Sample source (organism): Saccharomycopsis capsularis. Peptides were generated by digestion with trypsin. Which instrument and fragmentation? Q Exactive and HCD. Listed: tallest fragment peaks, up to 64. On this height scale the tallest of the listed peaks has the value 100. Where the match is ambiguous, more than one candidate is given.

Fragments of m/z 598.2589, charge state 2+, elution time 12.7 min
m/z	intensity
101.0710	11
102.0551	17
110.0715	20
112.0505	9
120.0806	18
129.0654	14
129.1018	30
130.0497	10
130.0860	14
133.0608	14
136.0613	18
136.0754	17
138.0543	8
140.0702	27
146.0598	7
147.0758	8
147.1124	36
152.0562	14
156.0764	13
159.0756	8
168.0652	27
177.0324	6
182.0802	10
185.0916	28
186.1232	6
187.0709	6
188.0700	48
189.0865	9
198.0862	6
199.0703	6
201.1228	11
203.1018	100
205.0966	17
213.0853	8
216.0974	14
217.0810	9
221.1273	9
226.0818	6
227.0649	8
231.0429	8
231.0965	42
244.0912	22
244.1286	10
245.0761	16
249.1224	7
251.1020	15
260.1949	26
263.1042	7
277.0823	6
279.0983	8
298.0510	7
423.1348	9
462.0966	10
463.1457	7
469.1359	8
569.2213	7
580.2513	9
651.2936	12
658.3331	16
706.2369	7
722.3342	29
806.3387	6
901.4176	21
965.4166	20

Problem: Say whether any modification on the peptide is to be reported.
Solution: Yep: oxidation on M6.

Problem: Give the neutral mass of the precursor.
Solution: 1194.503 Da, found by subtracting 1.00728 from the m/z and multiplying the difference by 2.

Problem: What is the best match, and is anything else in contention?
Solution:
- TEDQAM[Oxidation]EDIK (confidence 99%)

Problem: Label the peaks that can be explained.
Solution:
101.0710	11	imm(Q)
102.0551	17	imm(E)
110.0715	20	unassigned
112.0505	9	unassigned
120.0806	18	unassigned
129.0654	14	unassigned
129.1018	30	y1-H2O
130.0497	10	unassigned
130.0860	14	y1-NH3
133.0608	14	unassigned
136.0613	18	unassigned
136.0754	17	unassigned
138.0543	8	unassigned
140.0702	27	unassigned
146.0598	7	unassigned
147.0758	8	unassigned
147.1124	36	y1
152.0562	14	unassigned
156.0764	13	unassigned
159.0756	8	unassigned
168.0652	27	unassigned
177.0324	6	unassigned
182.0802	10	unassigned
185.0916	28	unassigned
186.1232	6	unassigned
187.0709	6	unassigned
188.0700	48	unassigned
189.0865	9	unassigned
198.0862	6	unassigned
199.0703	6	unassigned
201.1228	11	unassigned
203.1018	100	a2
205.0966	17	unassigned
213.0853	8	b2-H2O
216.0974	14	unassigned
217.0810	9	unassigned
221.1273	9	unassigned
226.0818	6	unassigned
227.0649	8	unassigned
231.0429	8	unassigned
231.0965	42	b2
244.0912	22	unassigned
244.1286	10	unassigned
245.0761	16	unassigned
249.1224	7	unassigned
251.1020	15	unassigned
260.1949	26	y2
263.1042	7	unassigned
277.0823	6	unassigned
279.0983	8	unassigned
298.0510	7	unassigned
423.1348	9	unassigned
462.0966	10	unassigned
463.1457	7	int AM[Oxidation]ED
469.1359	8	unassigned
569.2213	7	unassigned
580.2513	9	unassigned
651.2936	12	y5
658.3331	16	y6-CH4SO
706.2369	7	unassigned
722.3342	29	y6
806.3387	6	unassigned
901.4176	21	y8-CH4SO
965.4166	20	y8